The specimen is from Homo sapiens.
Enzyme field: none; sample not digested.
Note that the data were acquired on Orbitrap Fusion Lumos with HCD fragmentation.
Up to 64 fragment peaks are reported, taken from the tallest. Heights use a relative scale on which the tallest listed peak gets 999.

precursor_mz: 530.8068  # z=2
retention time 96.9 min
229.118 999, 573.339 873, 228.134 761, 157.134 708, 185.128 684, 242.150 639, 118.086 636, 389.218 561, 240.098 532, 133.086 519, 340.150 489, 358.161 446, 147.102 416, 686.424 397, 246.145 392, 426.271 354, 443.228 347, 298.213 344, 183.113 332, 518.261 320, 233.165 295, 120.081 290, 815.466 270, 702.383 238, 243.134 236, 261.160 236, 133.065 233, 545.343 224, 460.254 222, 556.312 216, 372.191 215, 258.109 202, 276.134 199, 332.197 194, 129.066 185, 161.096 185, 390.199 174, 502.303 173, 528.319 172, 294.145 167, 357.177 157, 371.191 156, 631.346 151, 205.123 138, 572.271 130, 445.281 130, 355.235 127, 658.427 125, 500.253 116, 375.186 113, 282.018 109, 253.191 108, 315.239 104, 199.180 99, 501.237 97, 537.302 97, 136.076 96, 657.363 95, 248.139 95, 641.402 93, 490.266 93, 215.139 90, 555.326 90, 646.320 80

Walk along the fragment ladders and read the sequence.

With m/z 530.8068 and charge 2+, the precursor has a neutral mass of 1059.599 Da.

We read the y series from the C-terminus, starting from water plus a proton (19.018):
y1 118.086: +99.068 = V
y2 246.145: +128.059 = Q
y3 375.186: +129.041 = E
From the end of the y ladder to the whole peptide (MH+): 685.42 = an unread stretch

The b series goes from the N-terminus, and its starting value is a proton (1.007):
b2 185.128: +184.121 = possibly A + L/I (order not shown)
b3 298.213: +113.085 = L/I
b4 426.271: +128.058 = Q
b5 573.339: +147.068 = F
b6 686.424: +113.085 = L/I
b7 815.466: +129.042 = E
Interval from the last b ion to the full peptide (MH+ less H2O): 227.13 = possibly A + R, or L/I + N, or Q + V (order not shown)

From these steps alone: [184.121 Da]LQFLEQV. Mass does not tell L from I, so L stands for either.

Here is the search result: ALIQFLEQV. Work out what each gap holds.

The gap of 184.121 is AL, calculated 184.121.
Whole peptide: calculated 1059.596 Da, measured 1059.599.

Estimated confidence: confident
Peak labels:
118.086	y1
120.081	imm(F)
157.134	a2
185.128	b2
228.134	y2-18
229.118	y2-17
246.145	y2
298.213	b3
355.235	internal-LIQ
357.177	y3-18
358.161	y3-17
371.191	internal-LEQ
372.191	internal-FLE-18
375.186	y3
389.218	internal-IQF
390.199	internal-FLE
426.271	b4
502.303	internal-LIQF
518.261	internal-QFLE
545.343	a5
555.326	b5-18
556.312	b5-17
573.339	b5
658.427	a6
686.424	b6
815.466	b7